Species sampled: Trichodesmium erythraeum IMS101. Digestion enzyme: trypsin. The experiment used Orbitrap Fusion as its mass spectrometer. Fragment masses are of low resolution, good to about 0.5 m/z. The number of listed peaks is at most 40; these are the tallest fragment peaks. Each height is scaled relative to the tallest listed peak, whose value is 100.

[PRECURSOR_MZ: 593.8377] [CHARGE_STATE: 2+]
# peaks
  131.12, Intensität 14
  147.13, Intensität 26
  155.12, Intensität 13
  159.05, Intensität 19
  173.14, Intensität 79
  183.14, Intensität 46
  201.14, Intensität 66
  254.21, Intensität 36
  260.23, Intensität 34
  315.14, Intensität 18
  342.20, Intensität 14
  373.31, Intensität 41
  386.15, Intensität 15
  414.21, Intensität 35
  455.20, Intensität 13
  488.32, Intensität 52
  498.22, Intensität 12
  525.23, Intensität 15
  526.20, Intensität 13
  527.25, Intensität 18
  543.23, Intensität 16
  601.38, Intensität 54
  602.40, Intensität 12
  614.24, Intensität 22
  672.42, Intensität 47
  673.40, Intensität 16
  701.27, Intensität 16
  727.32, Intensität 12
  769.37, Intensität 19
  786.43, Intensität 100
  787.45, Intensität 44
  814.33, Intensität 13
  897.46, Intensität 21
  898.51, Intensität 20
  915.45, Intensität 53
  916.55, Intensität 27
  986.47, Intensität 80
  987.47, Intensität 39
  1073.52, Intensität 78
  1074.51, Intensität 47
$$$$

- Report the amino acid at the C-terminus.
  K, that is, lysine.

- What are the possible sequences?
  1. LSAENALDILK, probability 0.99

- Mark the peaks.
  y1 = 147.13 | a2 = 173.14 | b2-H2O = 183.14 | b2 = 201.14 | b3-H2O = 254.21 | y2 = 260.23 | y3 = 373.31 | y4 = 488.32 | b5-NH3 = 498.22 | y5 = 601.38 | y5 iso1 = 602.40 | y6 = 672.42 | y6 iso1 = 673.40 | y7-NH3 = 769.37 | y7 = 786.43 | y7 iso1 = 787.45 | b8 = 814.33 | y8-H2O = 897.46 | y8 = 915.45 | y8 iso1 = 916.55 | y9 = 986.47 | y9 iso1 = 987.47 | y10 = 1073.52 | y10 iso1 = 1074.51